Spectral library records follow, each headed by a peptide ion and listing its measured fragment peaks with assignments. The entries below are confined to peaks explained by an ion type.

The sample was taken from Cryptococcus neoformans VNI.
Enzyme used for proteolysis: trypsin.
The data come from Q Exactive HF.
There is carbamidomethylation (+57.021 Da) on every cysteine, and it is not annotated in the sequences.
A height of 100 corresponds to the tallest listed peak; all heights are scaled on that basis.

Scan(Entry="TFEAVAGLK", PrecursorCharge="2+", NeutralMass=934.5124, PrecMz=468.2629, ions=[(72.081, 3, "V immonium"), (74.060, 9, "a1"), (84.045, 4, "E-H2O immonium"), (84.081, 2, "K-NH3 immonium"), (86.097, 28, "L/I immonium"), (102.055, 2, "E immonium"), (120.081, 13, "F immonium"), (129.102, 4, "y1-H2O"), (130.086, 2, "y1-NH3"), (147.112, 5, "y1"), (201.087, 1, "internal EA"), (221.128, 100, "a2"), (231.112, 3, "b2-H2O"), (242.149, 1, "internal AVA"), (249.123, 29, "b2"), (260.196, 1, "y2"), (277.117, 3, "internal FE"), (317.217, 4, "y3"), (378.165, 3, "b3"), (388.254, 6, "y4"), (417.738, 3, "y8++"), (449.203, 1, "b4"), (459.257, 1, "p-H2O++"), (487.322, 4, "y5"), (558.359, 15, "y6"), (669.391, 3, "y7-H2O"), (687.401, 32, "y7"), (834.467, 1, "y8")])
Chance of being right: 0.99

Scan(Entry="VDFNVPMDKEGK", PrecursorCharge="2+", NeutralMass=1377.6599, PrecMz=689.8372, ions=[(70.066, 31, "P immonium"), (72.081, 58, "V immonium"), (84.081, 8, "K-NH3 immonium"), (102.056, 15, "E immonium"), (120.081, 57, "F immonium"), (129.102, 100, "y1-H2O"), (130.087, 9, "y1-NH3"), (147.113, 26, "y1"), (159.076, 25, "internal EG-CO"), (186.124, 10, "y2-H2O"), (187.071, 18, "internal EG"), (187.108, 24, "a2"), (204.135, 47, "y2"), (215.103, 28, "b2"), (262.119, 31, "internal FN"), (333.177, 13, "y3"), (361.188, 13, "internal FNV"), (362.171, 12, "b3"), (377.146, 19, "internal DFN"), (448.218, 15, "a4"), (461.272, 20, "y4"), (472.225, 12, "internal PMDK"), (476.215, 81, "b4"), (547.287, 34, "a5"), (558.257, 14, "b5-NH3"), (575.283, 56, "b5"), (582.790, 32, "y10++"), (601.268, 7, "internal PMDKE"), (681.325, 6, "p-NH3++"), (804.393, 70, "y7")])
Chance of being right: 0.99

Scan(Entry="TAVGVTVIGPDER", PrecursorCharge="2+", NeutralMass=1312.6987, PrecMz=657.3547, ions=[(72.081, 40, "V immonium"), (74.060, 5, "a1"), (129.102, 3, "internal VG-CO"), (145.097, 18, "a2"), (157.096, 2, "internal VG"), (171.112, 2, "internal AV"), (173.091, 83, "b2"), (175.119, 9, "y1"), (201.122, 3, "internal VT"), (240.134, 3, "internal GVT-H2O"), (254.148, 2, "b3-H2O"), (256.164, 5, "internal VGV"), (258.143, 5, "internal GVT"), (272.159, 23, "b3"), (301.185, 4, "a4"), (304.160, 29, "y2"), (311.170, 17, "b4-H2O"), (327.201, 6, "internal AVGV"), (329.181, 54, "b4"), (357.212, 9, "internal VGVT"), (400.254, 23, "a5"), (410.238, 15, "b5-H2O"), (428.248, 31, "b5"), (511.285, 23, "b6-H2O"), (516.239, 24, "y4"), (529.296, 10, "b6"), (573.260, 100, "y5"), (610.354, 18, "b7-H2O"), (628.363, 11, "b7"), (648.349, 3, "p-H2O++"), (686.343, 61, "y6"), (723.436, 5, "b8-H2O"), (741.446, 4, "b8"), (785.411, 15, "y7"), (886.460, 21, "y8"), (1042.551, 2, "y10")])
Chance of being right: 0.99

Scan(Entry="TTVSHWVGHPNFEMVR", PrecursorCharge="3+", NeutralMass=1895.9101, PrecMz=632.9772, ions=[(70.066, 48, "P immonium"), (72.081, 91, "V immonium"), (74.061, 21, "a1"), (84.045, 11, "E-H2O immonium"), (102.055, 11, "E immonium"), (104.053, 31, "M immonium"), (110.071, 41, "H immonium"), (120.081, 12, "F immonium"), (129.102, 27, "internal VG-CO"), (157.097, 8, "internal VG"), (173.128, 12, "internal TV-CO"), (175.107, 42, "a2"), (175.118, 36, "y1"), (185.092, 34, "b2-H2O"), (187.107, 8, "internal VS"), (201.123, 11, "internal TV"), (203.102, 63, "b2"), (212.103, 21, "internal PN"), (225.098, 12, "internal SH"), (284.160, 26, "b3-H2O"), (389.203, 8, "b4"), (405.226, 13, "y3"), (446.719, 100, "y7++"), (503.248, 19, "b9++"), (526.258, 8, "b5"), (532.590, 8, "y13+++"), (534.269, 8, "y4"), (565.608, 14, "y14+++"), (608.796, 8, "b11++"), (626.972, 8, "p-H2O+++"), (681.338, 12, "y5"), (686.333, 20, "y11++"), (712.338, 7, "b6"), (892.434, 9, "y7")])
Chance of being right: 0.99